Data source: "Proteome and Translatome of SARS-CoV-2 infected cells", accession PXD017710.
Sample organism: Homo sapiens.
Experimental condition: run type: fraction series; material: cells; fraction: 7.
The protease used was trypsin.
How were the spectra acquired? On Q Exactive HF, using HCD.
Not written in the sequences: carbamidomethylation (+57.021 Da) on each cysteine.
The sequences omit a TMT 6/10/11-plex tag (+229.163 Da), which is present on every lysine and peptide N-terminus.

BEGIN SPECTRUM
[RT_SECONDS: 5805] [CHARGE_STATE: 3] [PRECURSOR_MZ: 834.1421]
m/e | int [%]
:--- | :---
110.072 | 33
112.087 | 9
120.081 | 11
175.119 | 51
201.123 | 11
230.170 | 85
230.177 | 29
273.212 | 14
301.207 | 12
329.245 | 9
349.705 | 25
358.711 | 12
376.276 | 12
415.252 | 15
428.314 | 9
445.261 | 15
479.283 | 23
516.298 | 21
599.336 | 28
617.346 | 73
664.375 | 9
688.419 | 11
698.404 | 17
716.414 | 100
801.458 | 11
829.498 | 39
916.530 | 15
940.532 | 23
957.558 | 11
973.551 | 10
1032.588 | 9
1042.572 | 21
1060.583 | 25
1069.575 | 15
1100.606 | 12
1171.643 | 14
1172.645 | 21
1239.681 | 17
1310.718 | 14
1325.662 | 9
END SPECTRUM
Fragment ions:
ion	m/z
y1 +R	175.119
y9	957.558
y9²⁺	479.283
y13²⁺	664.375
y23²⁺	1100.606
b1 +A	301.207
b3 +GS	445.261
b4 +A	516.298
b5 +T	617.346
b6 +V	716.414
b7 +L	829.498
b8 +S	916.530
b9 +G	973.551
b10 +S	1060.583
y9-NH3	940.532
y10-NH3	1069.575
y12-NH3	1239.681
y13-NH3	1310.718
b5-H2O	599.336
b6-H2O	698.404
b10-H2O	1042.572
a1	273.212
a6	688.419
a10	1032.588
int. TV	201.123
imm(R-NH3)	112.087
tag ion	230.170
Peptide: AGSATVLSGSIAGLEGGSQLALRR
Certainty: almost certain, 99%
PTMs: only the fixed ones
Elemental formula: C103[13C]4H187N32[15N]O35
Mass error: +2.9 ppm
Matched intensity: 77%
Bonds covered: 12 of 23
Organism: Homo sapiens
Stretches of unproven order: G2-S3, A12-E15, G16-R23